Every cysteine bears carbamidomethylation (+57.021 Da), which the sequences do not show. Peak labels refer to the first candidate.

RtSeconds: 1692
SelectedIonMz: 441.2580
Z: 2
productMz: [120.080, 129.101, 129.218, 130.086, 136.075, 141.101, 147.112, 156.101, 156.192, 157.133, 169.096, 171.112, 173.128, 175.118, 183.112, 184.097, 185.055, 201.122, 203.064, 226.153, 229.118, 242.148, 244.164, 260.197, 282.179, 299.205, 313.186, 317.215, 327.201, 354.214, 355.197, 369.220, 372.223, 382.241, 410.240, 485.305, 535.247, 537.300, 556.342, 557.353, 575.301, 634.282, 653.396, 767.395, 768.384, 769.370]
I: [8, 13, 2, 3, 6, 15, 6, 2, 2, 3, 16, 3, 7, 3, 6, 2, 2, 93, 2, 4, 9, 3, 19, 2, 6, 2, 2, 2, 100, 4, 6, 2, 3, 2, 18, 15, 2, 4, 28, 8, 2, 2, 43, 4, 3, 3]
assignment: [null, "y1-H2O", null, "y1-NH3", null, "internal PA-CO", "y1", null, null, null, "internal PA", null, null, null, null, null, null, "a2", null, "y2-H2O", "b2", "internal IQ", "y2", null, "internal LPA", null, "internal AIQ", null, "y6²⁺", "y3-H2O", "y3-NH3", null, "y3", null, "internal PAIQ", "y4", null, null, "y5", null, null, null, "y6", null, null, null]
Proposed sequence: DLPAIQPK (0.99)
PTMs: none
Formula: C40H68N10O12
Calculated mass: 880.5018 Da
Error: -0.4 ppm
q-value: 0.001
From protein: Paired amphipathic helix protein sin-3 (sin-3, A5JYW9)
Measured neutral mass: 880.501 Da
Order not shown by the fragments: D1-L2

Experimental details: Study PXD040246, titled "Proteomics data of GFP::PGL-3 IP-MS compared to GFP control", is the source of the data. The material is from Caenorhabditis elegans. The sample: material: embryos; treatment: heat stress (26 °C); extract: GFP-Trap immunoprecipitation. The digestion used trypsin. Data were collected with HCD fragmentation on Orbitrap Exploris 480.